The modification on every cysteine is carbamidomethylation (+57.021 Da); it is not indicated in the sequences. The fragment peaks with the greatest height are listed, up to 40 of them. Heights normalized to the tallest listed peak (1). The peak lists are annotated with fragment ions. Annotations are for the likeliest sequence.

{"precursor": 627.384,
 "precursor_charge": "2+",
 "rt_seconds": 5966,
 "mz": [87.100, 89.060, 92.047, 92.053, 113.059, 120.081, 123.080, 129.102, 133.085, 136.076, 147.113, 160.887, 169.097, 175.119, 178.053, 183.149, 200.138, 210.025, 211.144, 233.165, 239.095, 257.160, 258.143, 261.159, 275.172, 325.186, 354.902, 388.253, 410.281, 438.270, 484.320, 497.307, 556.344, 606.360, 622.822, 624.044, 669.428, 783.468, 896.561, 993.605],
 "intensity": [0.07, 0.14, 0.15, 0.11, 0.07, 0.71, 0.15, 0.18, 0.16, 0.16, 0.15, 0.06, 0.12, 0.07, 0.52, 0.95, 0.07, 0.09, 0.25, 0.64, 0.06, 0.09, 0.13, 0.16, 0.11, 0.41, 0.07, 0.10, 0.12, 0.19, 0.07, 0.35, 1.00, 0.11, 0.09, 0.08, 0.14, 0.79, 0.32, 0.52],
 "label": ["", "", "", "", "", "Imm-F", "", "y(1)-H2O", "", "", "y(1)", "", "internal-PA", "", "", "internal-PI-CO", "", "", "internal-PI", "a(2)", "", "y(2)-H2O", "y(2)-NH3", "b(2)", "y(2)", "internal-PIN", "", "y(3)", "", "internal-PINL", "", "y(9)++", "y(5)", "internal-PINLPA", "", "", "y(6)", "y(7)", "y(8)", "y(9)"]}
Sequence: IFPINLPAIQK
Confidence: 99%
Other contenders: none close
PTMs: none
Intensity explained: 76%
Backbone bonds with an ion: 8 of 10
Neutral mass: 1252.753 Da
Order not fixed by the main ion series: I1-F2, P7-A8

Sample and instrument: Proteolysis: trypsin. The peptide ions were fragmented by HCD; the mass spectrometer was Q Exactive.